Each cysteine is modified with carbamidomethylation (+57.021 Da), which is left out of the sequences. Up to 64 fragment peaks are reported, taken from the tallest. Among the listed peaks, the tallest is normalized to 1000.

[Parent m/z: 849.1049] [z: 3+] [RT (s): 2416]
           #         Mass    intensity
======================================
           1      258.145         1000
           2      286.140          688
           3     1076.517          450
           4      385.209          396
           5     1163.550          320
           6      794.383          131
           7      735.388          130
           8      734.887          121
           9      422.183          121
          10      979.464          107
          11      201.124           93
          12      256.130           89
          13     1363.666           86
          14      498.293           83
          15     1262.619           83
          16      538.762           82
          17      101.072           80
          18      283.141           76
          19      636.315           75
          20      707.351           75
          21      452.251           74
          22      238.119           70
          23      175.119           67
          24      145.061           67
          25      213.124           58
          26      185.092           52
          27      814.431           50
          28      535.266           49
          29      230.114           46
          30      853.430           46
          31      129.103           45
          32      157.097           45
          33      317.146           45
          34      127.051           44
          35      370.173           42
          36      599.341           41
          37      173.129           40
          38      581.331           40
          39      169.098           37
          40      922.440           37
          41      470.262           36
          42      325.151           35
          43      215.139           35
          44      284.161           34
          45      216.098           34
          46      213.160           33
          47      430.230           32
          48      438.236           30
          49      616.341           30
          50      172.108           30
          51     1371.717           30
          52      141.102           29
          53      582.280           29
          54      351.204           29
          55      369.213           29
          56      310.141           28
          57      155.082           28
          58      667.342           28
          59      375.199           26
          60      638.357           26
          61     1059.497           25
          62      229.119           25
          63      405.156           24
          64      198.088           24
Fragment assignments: {"y1 +R": 175.119, "y3 +SC": 422.183, "y4 +I": 535.266, "y5 +T": 636.315, "y6 +A": 707.351, "y7 +S": 794.383, "y8 +Q": 922.440, "y9 +G": 979.464, "y10 +P": 1076.517, "y10²⁺": 538.762, "y11 +S": 1163.550, "y11²⁺": 582.280, "y12 +V": 1262.619, "y13 +T": 1363.666, "b3 +GDI": 286.140, "b4 +V": 385.209, "b5 +L": 498.293, "b6 +T": 599.341, "b8 +QS": 814.431, "y3-NH3": 405.156, "y10-NH3": 1059.497, "b6-H2O": 581.331, "a2": 145.061, "a3": 258.145, "int(PA-CO)": 141.102, "int(PG)": 155.082, "int(SP-CO)": 157.097, "int(PA)": 169.098, "int(SL-CO)": 173.129, "int(SP)": 185.092, "int(QS-H2O)": 198.088, "int(SL)": 201.124, "int(IV)": 213.160, "int(LT)": 215.139, "int(QS)": 216.098, "int(DI)": 229.119, "int(TQ)": 230.114, "int(SPA-H2O)": 238.119, "int(SPA)": 256.130, "int(PGQ)": 283.141, "int(VSP)": 284.161, "int(TQS)": 317.146, "int(PASL)": 369.213, "int(SPGQ)": 370.173, "int(LTQS)": 430.230, "int(PASLT)": 470.262, "immonium Q": 101.072}
Peptide: GDIVLTQSPASLTVSPGQSATISCR, 0.99
Calculated monoisotopic mass: 2544.2854 Da
Mass error: +2.9 ppm
Intensity explained: 86%
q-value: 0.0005
Protein's organism: Equus caballus
Measured neutral mass: 2544.293 Da
Specificity: one end was not made by the enzyme
Order taken from the database: G1-I3, Q7-S8, P9-L12, S23-C24

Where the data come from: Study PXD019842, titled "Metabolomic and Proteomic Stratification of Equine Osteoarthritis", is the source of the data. Species of origin: Equus caballus. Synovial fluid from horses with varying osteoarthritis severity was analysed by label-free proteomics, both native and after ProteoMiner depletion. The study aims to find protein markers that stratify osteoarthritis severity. Experimental condition: material: synovial fluid; extract: native (no depletion). Digestion: trypsin. MS/MS acquired on Q Exactive.